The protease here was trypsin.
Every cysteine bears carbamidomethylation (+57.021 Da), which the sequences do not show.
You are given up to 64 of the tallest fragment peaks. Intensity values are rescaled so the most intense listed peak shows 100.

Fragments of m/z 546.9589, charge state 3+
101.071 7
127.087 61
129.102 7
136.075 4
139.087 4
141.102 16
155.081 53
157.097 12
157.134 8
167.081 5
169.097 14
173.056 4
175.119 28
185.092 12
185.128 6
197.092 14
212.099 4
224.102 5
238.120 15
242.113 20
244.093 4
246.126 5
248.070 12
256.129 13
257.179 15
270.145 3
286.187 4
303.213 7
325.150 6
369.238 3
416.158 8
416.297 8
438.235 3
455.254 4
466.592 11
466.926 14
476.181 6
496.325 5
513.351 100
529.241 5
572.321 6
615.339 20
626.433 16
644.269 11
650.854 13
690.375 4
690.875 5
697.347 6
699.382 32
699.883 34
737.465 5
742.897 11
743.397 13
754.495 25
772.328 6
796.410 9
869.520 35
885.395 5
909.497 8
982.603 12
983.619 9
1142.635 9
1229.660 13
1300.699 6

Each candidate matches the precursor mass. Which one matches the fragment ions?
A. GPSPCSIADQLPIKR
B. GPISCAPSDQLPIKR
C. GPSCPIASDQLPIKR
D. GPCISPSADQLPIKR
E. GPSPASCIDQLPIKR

GPSPASCIDQLPIKR, candidate E. For the b and y ions, the match counts are 14 for A, 10 for B, 12 for C, 10 for D and 18 for E.

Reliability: almost certain
Ion assignments: Imm-Q = 101.07, a2 = 127.09, internal-PA-CO = 141.10, b2 = 155.08, internal-PS-CO = 157.10, internal-PS-H2O = 167.08, internal-PA = 169.10, y1 = 175.12, internal-PS = 185.09, b3-H2O = 224.10, internal-SPA-H2O = 238.12, b3 = 242.11, internal-DQ = 244.09, internal-SC = 248.07, internal-SPA = 256.13, y4²⁺ = 257.18, y2-NH3 = 286.19, y2 = 303.21, y6-NH3²⁺ = 369.24, internal-PASC = 416.16, y3 = 416.30, y12³⁺ = 466.59, y12³⁺ isotope = 466.93, internal-SCID = 476.18, y4-NH3 = 496.33, y4 = 513.35, internal-PASCI = 529.24, y10²⁺ = 615.34, y5 = 626.43, internal-PASCID = 644.27, y11²⁺ = 650.85, y12-H2O²⁺ = 690.38, y12-NH3²⁺ = 690.88, y12²⁺ = 699.38, y12²⁺ isotope = 699.88, y6-NH3 = 737.47, y13²⁺ = 742.90, y13²⁺ isotope = 743.40, y6 = 754.50, y7 = 869.52, y8 = 982.60, y9 = 1142.64, y10 = 1229.66, y11 = 1300.70